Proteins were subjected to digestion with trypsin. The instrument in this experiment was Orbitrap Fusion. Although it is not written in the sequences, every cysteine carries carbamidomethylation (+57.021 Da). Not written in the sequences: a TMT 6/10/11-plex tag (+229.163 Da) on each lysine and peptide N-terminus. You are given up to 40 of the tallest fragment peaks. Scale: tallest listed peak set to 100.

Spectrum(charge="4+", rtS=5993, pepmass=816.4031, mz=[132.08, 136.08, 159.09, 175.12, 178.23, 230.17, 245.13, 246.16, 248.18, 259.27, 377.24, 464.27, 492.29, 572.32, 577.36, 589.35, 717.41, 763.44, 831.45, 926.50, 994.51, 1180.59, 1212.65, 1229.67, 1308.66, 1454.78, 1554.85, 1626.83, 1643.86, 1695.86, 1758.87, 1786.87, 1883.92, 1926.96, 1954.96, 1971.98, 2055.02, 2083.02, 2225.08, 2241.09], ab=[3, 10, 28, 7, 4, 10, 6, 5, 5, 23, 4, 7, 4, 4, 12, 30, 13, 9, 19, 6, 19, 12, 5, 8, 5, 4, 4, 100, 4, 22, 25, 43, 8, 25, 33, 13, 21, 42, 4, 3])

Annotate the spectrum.
y1 +R (175.12); y2 +A (246.16); y4 +FV (492.29); y5 +P (589.35); y6 +Q (717.41); y7 +N (831.45); y8 +Y (994.51); y9 +W (1180.59); y10 +Q (1308.66); b1 +F (377.24); b2 +S (464.27); b3 +L (577.36); b4 +W (763.44); b5 +Y (926.50); b7 +FR (1229.67); b9 +PQ (1454.78); b11 +GD (1626.83); b12 +C (1786.87); b13 +P (1883.92); b14 +A (1954.96); b15 +Q (2083.02); y5-NH3 (572.32); b7-NH3 (1212.65); a12 (1758.87); a14 (1926.96); a15 (2055.02); internal PF (245.13); immonium Y (136.08); immonium W (159.09); whole tag (230.17)

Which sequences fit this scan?
- FSLWYFRPQGDCPAQWYNQPFVAR [high, 99%]

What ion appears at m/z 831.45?
Peak m/z 831.45 -> y7: the last 7 residues (NQPFVAR), charge 1+.

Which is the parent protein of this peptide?
Cell wall hydrolase CwlJ (cwlJ, P42249), residues 98 to 121.

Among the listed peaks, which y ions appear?
y1, y2, y4, y5, y6, y7, y8, y9 and y10.